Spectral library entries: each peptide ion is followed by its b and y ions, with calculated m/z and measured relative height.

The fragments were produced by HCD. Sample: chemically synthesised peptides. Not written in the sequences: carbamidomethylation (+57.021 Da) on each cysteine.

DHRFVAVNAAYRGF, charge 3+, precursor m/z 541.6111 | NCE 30
166.086	10	y1
223.108	10	y2
253.093	60	b2
278.635	110	b4²⁺
307.158	10	y5²⁺
328.169	390	b5²⁺
342.677	20	y6²⁺
363.688	999	b6²⁺
379.209	80	y3
409.194	60	b3
413.222	380	b7²⁺
470.243	539	b8²⁺
505.762	220	b9²⁺
541.281	120	b10²⁺
542.272	609	y4
556.263	80	b4
613.309	679	y5
655.331	160	b5
684.346	529	y6
685.870	80	y12²⁺
726.368	659	b6
798.389	789	y7
825.437	250	b7
897.458	90	y8
939.480	60	b8
968.495	80	y9

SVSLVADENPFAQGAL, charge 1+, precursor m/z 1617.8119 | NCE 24
388.219	30	y4
459.256	40	y5
486.292	40	b5
672.356	30	b7
703.377	999	y7
801.399	70	b8
817.420	230	y8
915.442	240	b9
946.463	80	y9
1012.495	30	b10
1061.490	70	y10
1132.527	140	y11
1159.563	120	b11
1230.600	340	b12
1231.595	50	y12
1358.659	529	b13
1415.680	220	b14
1431.711	100	y14
1486.717	350	b15

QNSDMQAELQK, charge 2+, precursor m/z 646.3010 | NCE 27
147.113	549	y1
243.109	240	b2
275.171	320	y2
388.255	490	y3
517.298	370	y4
588.335	999	y5
716.394	729	y6
847.434	719	y7
962.461	390	y8
1049.493	779	y9
1163.536	240	y10